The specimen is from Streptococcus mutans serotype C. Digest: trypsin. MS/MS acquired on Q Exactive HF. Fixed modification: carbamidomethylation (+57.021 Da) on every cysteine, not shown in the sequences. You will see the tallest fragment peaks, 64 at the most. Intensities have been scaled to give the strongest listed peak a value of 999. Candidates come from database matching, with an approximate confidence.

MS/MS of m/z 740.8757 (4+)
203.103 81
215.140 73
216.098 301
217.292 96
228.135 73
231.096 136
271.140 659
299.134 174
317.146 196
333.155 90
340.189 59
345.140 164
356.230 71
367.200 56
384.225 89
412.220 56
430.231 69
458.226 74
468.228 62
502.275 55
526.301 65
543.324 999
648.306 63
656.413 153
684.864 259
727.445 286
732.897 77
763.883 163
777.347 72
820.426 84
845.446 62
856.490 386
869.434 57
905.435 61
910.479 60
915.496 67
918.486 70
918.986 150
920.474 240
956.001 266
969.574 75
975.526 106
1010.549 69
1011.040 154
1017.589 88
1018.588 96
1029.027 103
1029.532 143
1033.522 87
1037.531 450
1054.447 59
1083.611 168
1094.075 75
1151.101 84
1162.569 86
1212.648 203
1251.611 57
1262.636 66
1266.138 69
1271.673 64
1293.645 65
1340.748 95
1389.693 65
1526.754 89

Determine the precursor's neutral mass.
2959.474 Da, obtained as 4 × (m/z − 1.00728).

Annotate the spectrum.
777.347 [y7]; 905.435 [y8]; 1033.522 [y9]; 1162.569 [y10]; 1389.693 [y12]; 1526.754 [y13]; 763.883 [y13++]; 820.426 [y14++]; 920.474 [y16++]; 956.001 [y17++]; 1037.531 [y18++]; 1094.075 [y19++]; 1151.101 [y20++]; 1266.138 [y22++]; 216.098 [b2]; 317.146 [b3]; 430.231 [b4]; 1029.027 [y18-NH3++]; 299.134 [b3-H2O]; 412.220 [b4-H2O]; 869.434 [b8-H2O]; 345.140 [internal TEN]; 458.226 [internal ITEN]; 1029.532 [y18-NH3++ M+1]

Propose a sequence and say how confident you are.
TNTITENIYASIIHQVEKKENSGNEK, probable